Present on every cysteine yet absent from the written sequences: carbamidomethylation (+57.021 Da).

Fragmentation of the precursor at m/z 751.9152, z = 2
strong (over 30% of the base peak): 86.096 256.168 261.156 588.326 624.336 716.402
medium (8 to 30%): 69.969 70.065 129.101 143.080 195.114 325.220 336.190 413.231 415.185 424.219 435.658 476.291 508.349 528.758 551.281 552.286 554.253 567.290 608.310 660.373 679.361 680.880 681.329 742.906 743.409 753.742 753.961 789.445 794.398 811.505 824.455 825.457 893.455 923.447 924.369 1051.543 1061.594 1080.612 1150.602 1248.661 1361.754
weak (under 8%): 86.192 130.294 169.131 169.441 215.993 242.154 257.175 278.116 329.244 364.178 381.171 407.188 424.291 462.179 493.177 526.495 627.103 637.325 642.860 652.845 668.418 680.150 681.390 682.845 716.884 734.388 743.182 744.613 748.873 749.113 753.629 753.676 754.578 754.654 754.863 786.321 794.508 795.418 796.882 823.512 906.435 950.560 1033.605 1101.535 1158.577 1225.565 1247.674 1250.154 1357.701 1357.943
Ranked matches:
  AALPVKELQEYNK: secure
PTMs: none | Monoisotopic mass: 1501.8140 Da | Precursor error: +1.2 ppm | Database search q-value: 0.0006 | Protein match: Angiotensin-converting enzyme (ACE, F6ZSR4) | Location: 750-762 | Taxon: Equus caballus | Residues the ladder does not order: N12-K13
Fragment ions: 261.156 (y2), 424.219 (y3), 681.329 (y5), 794.398 (y6), 923.447 (y7), 1051.543 (y8), 1150.602 (y9), 1247.674 (y10), 624.336 (y10^2), 680.880 (y11^2), 716.402 (y12^2), 143.080 (b2), 256.168 (b3), 950.560 (b9), 129.101 (y1-H2O), 407.188 (y3-NH3), 906.435 (y7-NH3), 567.290 (y9-NH3^2), 1061.594 (b10-H2O), 742.906 (precursor-H2O^2), 743.409 (precursor-NH3^2), 70.065 (imm P), 86.096 (imm L/I)

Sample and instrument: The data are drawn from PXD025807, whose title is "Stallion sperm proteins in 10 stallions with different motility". The biological material was derived from Equus caballus. Experimental condition: material: spermatozoa; method: reversed-phase UHPLC, positive ESI, Q-TOF, auto MS/MS, label-free. Proteins were digested with trypsin. The technique used to fragment the peptides was CID.